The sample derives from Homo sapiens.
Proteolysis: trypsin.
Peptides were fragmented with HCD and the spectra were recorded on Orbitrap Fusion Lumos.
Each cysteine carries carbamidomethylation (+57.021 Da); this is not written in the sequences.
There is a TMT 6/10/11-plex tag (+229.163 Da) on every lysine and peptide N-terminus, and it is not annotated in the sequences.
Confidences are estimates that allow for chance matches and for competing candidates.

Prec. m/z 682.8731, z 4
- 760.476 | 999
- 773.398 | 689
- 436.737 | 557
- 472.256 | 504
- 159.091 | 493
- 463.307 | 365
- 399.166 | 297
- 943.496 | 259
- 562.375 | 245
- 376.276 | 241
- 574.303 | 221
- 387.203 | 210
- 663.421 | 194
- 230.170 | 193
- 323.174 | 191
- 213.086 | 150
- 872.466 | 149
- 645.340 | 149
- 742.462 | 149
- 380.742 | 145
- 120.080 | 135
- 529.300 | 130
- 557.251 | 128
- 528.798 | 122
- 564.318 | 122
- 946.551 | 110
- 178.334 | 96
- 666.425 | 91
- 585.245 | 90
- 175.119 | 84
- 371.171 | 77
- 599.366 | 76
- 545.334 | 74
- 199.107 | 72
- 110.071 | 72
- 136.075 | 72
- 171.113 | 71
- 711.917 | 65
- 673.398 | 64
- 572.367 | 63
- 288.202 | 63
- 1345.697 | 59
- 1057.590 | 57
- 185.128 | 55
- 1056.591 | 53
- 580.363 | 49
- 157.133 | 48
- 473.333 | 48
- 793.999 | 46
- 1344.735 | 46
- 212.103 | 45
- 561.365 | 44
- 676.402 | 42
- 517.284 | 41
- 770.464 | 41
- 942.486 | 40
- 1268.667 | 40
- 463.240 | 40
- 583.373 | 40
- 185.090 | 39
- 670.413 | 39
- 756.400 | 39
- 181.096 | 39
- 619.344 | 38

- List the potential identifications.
  ASEGAQVALAASVPDWWPTVSK
Certainty: 0.99

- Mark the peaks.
  y5	760.476
b6	773.398
imm. W	159.091
y2	463.307
internal PDW	399.166
b8	943.496
y3	562.375
y1	376.276
b4	574.303
y4	663.421
intact tag	230.170
internal PD	213.086
b7	872.466
b5	645.340
y5-H2O	742.462
y5++	380.742
y6	946.551
internal PDWW	585.245
internal PT	199.107
internal VA	171.113
b9 M+1	1057.590
internal AL	185.128
b9	1056.591
internal AL-CO	157.133
b3	517.284
b12-NH3	1268.667
internal PD-CO	185.090
internal PT-H2O	181.096

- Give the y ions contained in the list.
  y1, y2, y3, y4, y5 and y6.

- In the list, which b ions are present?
  b3, b4, b5, b6, b7, b8 and b9.